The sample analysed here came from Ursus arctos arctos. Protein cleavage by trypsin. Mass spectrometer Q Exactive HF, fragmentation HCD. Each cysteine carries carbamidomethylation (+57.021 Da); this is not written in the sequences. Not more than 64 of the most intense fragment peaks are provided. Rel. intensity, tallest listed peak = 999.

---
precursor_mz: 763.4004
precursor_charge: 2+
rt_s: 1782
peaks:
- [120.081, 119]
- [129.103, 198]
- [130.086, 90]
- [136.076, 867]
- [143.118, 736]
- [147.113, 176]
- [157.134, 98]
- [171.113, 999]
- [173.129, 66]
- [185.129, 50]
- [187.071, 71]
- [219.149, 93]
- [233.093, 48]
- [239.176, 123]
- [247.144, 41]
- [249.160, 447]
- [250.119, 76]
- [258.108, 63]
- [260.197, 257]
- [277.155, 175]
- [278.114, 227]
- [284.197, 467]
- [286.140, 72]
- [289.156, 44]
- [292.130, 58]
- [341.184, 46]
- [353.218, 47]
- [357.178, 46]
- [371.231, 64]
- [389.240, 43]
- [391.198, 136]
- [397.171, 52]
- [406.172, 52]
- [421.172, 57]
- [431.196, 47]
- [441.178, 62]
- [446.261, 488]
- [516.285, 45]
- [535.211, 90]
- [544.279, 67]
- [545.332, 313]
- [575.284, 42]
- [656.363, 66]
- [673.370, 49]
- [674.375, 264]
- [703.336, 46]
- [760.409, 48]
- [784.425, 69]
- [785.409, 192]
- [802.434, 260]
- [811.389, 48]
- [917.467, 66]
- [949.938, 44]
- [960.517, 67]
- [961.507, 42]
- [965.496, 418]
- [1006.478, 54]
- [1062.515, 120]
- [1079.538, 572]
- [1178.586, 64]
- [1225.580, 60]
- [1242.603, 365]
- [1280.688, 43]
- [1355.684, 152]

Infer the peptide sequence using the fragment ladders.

With m/z 763.4004 and charge 2+, the precursor has a neutral mass of 1524.786 Da.

y ladder from the C-terminus, baseline water + proton = 19.018:
y1 147.113: +128.095 = K
y2 260.197: +113.084 = L/I
y3 389.240: +129.043 = E
y4 446.261: +57.021 = G
y5 545.332: +99.071 = V
y6 674.375: +129.043 = E
y7 802.434: +128.059 = Q
y8 965.496: +163.062 = Y
y9 1079.538: +114.042 = N
y10 1242.603: +163.065 = Y
y11 1355.684: +113.081 = L/I
Final y -> MH+: 170.11 = a gap that may be A + V, or G + L/I (this step gives no order)

Take a proton (1.007) as the start and read the b series from the N-terminus:
b2 171.113: +170.106 = a gap that may be A + V, or G + L/I (this step gives no order)
b3 284.197: +113.084 = L/I

Reading, N- to C-terminus: {170.106}LYNYQEVGELK (unresolved stretches are given as masses). L stands for leucine or isoleucine, which have the same mass.

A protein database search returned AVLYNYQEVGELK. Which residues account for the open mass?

AV accounts for the 170.106 gap (calc. 170.106).
Total: 1524.782 Da calculated, 1524.786 Da from the precursor.

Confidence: firm
Fragment assignments: y1-18 (129.103), y1-17 (130.086), Imm-Y (136.076), a2 (143.118), y1 (147.113), b2 (171.113), internal GE (187.071), internal LY-28 (249.160), internal YN-28 (250.119), internal QE (258.108), y2 (260.197), internal LY (277.155), internal YN (278.114), b3 (284.197), internal EVG (286.140), internal YQ (292.130), internal QEV (357.178), y3-18 (371.231), y3 (389.240), internal LYN (391.198), internal NYQ (406.172), internal YQE (421.172), internal YNY (441.178), y4 (446.261), b5-17 (544.279), y5 (545.332), y6-18 (656.363), y6 (674.375), y7-18 (784.425), y7-17 (785.409), y7 (802.434), y8 (965.496), y9 (1079.538), y10-17 (1225.580), y10 (1242.603), y11 (1355.684)